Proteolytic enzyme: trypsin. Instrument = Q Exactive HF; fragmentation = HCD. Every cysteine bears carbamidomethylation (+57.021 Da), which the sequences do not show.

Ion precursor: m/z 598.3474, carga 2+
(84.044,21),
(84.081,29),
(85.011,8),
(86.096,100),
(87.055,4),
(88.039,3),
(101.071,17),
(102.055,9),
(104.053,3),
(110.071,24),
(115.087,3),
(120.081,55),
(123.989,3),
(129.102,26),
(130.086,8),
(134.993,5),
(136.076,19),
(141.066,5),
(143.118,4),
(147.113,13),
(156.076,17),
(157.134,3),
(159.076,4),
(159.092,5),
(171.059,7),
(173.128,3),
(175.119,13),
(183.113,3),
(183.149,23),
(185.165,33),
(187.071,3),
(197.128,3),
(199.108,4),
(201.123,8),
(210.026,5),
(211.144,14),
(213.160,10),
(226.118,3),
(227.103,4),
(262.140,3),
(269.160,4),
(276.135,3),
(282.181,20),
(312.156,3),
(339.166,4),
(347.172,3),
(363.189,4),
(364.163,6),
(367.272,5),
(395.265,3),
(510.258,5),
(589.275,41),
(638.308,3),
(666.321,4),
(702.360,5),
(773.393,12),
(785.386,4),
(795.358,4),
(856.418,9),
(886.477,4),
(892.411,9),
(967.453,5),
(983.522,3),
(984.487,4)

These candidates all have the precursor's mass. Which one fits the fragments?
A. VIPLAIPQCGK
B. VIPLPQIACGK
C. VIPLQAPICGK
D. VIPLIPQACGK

Option A. Counting the matched b and y ions gives 8 for A, 6 for B, 6 for C and 6 for D.

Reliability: very high
Explained peaks:
- 84.04: imm Q-17
- 84.08: imm K-17
- 86.10: imm L/I
- 101.07: imm Q
- 129.10: y1-18
- 130.09: y1-17
- 147.11: y1
- 185.17: a2
- 213.16: b2
- 282.18: int. PLA
- 364.16: y3
- 395.27: int. IPLA
- 589.28: y5
- 702.36: y6
- 773.39: y7
- 886.48: y8
- 983.52: y9
Likely also present: LVQAFQFTDK/2 at m/z 598.82, with y2 262.14, y3 363.19, y4 510.26, y5 638.31, y7 856.42